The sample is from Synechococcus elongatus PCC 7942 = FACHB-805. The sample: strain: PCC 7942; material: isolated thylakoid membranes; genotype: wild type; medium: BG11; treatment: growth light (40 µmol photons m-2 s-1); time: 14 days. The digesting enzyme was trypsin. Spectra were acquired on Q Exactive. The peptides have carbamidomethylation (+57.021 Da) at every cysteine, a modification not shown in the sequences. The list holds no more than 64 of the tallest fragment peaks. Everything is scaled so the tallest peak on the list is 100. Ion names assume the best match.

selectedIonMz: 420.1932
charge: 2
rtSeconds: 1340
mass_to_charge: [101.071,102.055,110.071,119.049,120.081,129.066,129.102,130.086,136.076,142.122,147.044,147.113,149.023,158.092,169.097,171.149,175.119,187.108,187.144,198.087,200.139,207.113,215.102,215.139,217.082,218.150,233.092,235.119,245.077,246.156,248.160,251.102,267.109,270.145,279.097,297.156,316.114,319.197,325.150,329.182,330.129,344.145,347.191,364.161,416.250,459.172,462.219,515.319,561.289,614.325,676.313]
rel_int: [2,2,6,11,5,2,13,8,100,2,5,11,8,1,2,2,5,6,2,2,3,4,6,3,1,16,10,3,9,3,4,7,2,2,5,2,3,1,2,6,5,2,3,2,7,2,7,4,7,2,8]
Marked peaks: 102.055 is imm(E), 129.102 is y1-H2O, 130.086 is y1-NH3, 136.076 is imm(Y), 147.113 is y1, 187.108 is int(DV-CO), 200.139 is y2-H2O, 215.102 is int(DV), 217.082 is int(DE-CO), 218.150 is y2, 245.077 is int(DE), 251.102 is a2, 279.097 is b2, 316.114 is int(DEA), 329.182 is y3-H2O, 330.129 is int(DVD), 344.145 is int(VDE), 347.191 is y3, 459.172 is int(DVDE), 462.219 is y4, 561.289 is y5, 676.313 is y6
Putative peptide: YDVDEAK
Confidence in the match: secure
Molecular formula: C36H54N8O15; Calculated mass: 838.3709 Da; Precursor error: +1.2 ppm; Explained intensity: 69%; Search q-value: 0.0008